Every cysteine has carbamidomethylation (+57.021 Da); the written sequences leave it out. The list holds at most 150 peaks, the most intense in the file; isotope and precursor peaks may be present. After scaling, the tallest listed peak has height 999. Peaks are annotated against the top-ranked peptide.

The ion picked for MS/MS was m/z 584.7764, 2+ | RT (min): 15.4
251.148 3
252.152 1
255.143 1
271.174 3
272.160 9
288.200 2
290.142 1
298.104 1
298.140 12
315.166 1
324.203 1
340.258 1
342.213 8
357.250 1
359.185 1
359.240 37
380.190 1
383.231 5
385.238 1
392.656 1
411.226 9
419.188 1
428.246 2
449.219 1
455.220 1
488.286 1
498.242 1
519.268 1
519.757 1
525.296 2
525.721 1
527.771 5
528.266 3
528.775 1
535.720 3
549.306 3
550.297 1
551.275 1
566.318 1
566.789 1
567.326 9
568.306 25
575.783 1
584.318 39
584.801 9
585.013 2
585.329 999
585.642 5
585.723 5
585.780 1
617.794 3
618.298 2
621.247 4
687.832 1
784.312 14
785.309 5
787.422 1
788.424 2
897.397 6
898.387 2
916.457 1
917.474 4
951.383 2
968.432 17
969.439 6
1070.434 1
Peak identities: 272.160 (b3) | 290.142 (y2) | 392.656 (y6++) | 419.188 (y3) | 621.247 (y5) | 784.312 (y6) | 785.309 (y6 13C) | 897.397 (y7) | 968.432 (y8) | 969.439 (y8 13C)
Call: TVAIYSDEDR
Est. probability: 0.99
Could also be: none
PTMs: none
Elemental formula: C49H77N13O20
Calculated mass: 1167.5408 Da
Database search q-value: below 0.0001
Protein match: Pyruvate carboxylase (pyc, Q1D5L2)
Position in protein: 32-41

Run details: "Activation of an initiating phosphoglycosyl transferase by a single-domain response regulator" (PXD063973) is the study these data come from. The material is from Myxococcus xanthus DK 1622. The sample: strain: DK1622 background; material: cells. Enzyme: trypsin. The instrument in this experiment was Orbitrap Exploris 480; ions were fragmented by HCD.